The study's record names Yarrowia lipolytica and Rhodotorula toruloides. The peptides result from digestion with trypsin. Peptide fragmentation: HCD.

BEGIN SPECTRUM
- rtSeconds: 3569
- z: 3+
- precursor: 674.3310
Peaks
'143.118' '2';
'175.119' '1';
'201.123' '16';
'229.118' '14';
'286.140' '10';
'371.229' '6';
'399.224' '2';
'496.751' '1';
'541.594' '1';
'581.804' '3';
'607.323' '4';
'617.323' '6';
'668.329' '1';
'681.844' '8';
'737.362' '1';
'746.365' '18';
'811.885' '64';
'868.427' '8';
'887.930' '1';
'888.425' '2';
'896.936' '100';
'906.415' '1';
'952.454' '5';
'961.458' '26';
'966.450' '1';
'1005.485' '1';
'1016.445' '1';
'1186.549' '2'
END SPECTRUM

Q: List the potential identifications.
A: VEGIMEEAGLRNDSITMR
Assignment confidence: 0.99

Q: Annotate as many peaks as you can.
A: y_1 = 175.12 | a_2 = 201.12 | b_2 = 229.12 | b_3 = 286.14 | a_4 = 371.23 | b_4 = 399.22 | y_8++ = 496.75 | y_10++ = 581.80 | y_5 = 607.32 | y_11++ = 617.32 | prec-H2O+++ = 668.33 | y_12++ = 681.84 | y_13-H2O++ = 737.36 | y_13++ = 746.37 | y_14++ = 811.89 | y_15++ = 868.43 | y_16-H2O++ = 887.93 | y_16-NH3++ = 888.43 | y_16++ = 896.94 | y_17-H2O++ = 952.45 | y_17++ = 961.46

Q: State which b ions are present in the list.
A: b2, b3 and b4.

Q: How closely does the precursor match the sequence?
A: Since the calculated m/z is 674.3312, the error works out to -0.3 ppm.

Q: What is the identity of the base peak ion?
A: At m/z 896.936 the ion is y_16++, which denotes the last 16 residues (GIMEEAGLRNDSITMR), charge 2+.

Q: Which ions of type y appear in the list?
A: y1, y5, y8, y10, y11, y12, y13, y14, y15, y16 and y17.